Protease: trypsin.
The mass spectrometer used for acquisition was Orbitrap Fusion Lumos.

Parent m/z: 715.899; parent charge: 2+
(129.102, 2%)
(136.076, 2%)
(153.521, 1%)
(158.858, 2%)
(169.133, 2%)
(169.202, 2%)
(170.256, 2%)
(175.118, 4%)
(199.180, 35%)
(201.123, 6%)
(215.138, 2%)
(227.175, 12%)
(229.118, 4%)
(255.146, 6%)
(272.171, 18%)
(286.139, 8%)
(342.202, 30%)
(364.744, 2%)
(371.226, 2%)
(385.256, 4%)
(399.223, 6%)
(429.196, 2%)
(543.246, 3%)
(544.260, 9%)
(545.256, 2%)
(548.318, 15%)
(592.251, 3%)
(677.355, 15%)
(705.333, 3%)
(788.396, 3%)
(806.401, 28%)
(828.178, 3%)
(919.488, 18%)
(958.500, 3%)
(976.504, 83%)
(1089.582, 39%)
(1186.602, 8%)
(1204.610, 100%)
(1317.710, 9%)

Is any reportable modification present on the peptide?
None.

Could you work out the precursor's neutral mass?
1429.783 Da, the result of (m/z minus 1.00728) times 2.

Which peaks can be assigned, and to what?
1204.61 (y10) | 976.50 (y8) | 1089.58 (y9) | 199.18 (a2) | 342.20 (b3) | 806.40 (y6) | 919.49 (y7) | 272.17 (y2) | 677.36 (y5) | 548.32 (y4) | 227.18 (b2) | 1317.71 (y11) | 286.14 (internal DLG) | 1186.60 (y10-18) | 399.22 (internal IDLG) | 255.15 (y2-17) | 201.12 (internal ID-28) | 175.12 (y1) | 385.26 (y3) | 229.12 (internal ID) | 958.50 (y8-18) | 788.40 (y6-18) | 429.20 (internal GLEE) | 136.08 (Imm-Y)

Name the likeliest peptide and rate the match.
IIDLGLEEYIPR
Posterior probability: 0.99

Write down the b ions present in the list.
b2 and b3.